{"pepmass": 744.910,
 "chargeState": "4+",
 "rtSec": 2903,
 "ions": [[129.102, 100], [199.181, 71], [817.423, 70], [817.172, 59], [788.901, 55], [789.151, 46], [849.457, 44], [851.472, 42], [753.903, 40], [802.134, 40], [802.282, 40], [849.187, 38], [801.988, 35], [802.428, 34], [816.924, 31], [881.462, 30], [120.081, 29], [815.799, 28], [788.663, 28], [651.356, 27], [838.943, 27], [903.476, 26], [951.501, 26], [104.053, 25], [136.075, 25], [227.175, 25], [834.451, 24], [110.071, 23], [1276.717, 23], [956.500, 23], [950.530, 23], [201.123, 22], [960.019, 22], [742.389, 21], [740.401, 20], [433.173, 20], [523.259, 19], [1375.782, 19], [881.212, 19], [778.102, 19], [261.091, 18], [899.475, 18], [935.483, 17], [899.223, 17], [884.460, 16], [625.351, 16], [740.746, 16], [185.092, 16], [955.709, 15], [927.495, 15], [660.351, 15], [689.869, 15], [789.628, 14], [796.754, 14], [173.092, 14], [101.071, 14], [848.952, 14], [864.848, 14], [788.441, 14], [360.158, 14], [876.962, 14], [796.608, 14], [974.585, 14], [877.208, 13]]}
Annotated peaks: y_5 (523.259), y_6 (651.356), y_8 (851.472), y_9 (950.530), y_12++ (625.351), y_13++ (689.869), y_15++ (753.903), y_17++ (838.943), y_18++ (903.476), y_19++ (960.019), y_22+++ (740.401), y_23+++ (778.102), y_24+++ (815.799), b_2 (173.092), b_4 (433.173), y_8-NH3 (834.451), y_19-NH3++ (951.501), internal-MEV (360.158), M immonium (104.053), Y immonium (136.075)
Peptide call: ATMEVILATKIEGLGAEADLVTVKAGYGR
Estimated confidence: 99%
Modifications: none; Calculated monoisotopic mass: 2975.6002 Da; Matched intensity: 28%; Bonds covered: 15 of 28; From protein: Large ribosomal subunit protein bL9 (rplI, B2URE5); Location: 2-30; Protein's organism: Akkermansia muciniphila; Neutral mass: 2975.611 Da; Residues whose order the peaks leave open: A1-T2, M3-E4, A8-K10, G13-L14, G15-A16, A18-L20, T22-V23, A25-R29

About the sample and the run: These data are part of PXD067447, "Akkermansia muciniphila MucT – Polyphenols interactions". The analysed material came from Akkermansia muciniphila ATCC BAA-835. Experimental condition: strain: MucT (ATCC BAA-835); material: cells; medium: basal medium; treatment: vehicle control; time: 12 h. Digestion of the proteins employed trypsin. Run on Orbitrap Exploris 480, fragmented with HCD.